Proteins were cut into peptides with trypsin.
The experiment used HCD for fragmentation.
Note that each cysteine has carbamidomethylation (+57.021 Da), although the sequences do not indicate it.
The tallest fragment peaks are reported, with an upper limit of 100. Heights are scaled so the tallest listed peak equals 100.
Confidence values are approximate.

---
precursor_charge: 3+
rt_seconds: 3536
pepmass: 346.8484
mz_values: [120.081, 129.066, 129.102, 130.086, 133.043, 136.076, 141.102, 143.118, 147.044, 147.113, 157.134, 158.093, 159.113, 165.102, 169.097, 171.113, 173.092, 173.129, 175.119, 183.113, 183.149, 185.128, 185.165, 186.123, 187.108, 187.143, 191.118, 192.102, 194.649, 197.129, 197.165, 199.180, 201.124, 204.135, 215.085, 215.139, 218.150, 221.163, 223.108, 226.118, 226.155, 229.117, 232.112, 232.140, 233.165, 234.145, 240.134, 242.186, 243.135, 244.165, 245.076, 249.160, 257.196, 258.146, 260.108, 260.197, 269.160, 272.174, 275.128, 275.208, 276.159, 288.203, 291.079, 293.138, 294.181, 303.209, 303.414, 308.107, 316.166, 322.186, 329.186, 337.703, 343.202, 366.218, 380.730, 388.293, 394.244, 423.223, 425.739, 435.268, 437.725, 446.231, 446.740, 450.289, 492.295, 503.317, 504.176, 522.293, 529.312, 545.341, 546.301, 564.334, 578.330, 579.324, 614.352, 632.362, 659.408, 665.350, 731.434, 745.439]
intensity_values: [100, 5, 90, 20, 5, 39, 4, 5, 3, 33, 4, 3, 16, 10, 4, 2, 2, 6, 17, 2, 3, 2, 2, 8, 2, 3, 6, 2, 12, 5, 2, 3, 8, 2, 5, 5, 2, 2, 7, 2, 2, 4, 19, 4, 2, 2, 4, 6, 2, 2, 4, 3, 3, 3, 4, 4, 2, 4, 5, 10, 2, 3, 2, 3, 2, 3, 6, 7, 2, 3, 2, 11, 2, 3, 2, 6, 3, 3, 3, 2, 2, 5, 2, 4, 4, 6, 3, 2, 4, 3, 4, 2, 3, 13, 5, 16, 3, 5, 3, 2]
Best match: FCVEDLKK 99%
Modified residues: only the fixed ones
Molecular formula: C46H75N11O14S
Theoretical neutral mass: 1037.5216 Da
Share of listed intensity explained: 47%
Backbone bonds with an ion: 7 of 7
Measured neutral mass: 1037.523 Da
Stretches of unproven order: none
Ion assignments: y(1) (147.113) | y(2) (275.208) | y(3) (388.293) | y(3)++ (194.649) | y(4) (503.317) | y(5) (632.362) | y(6) (731.434) | y(6)++ (366.218) | y(7)++ (446.231) | b(2) (308.107) | y(1)-H2O (129.102) | y(1)-NH3 (130.086) | y(2)-H2O (257.196) | y(5)-H2O (614.352) | y(7)-NH3++ (437.725) | int CVED (504.176) | imm(F) (120.081) | imm(C(cam)) (133.043)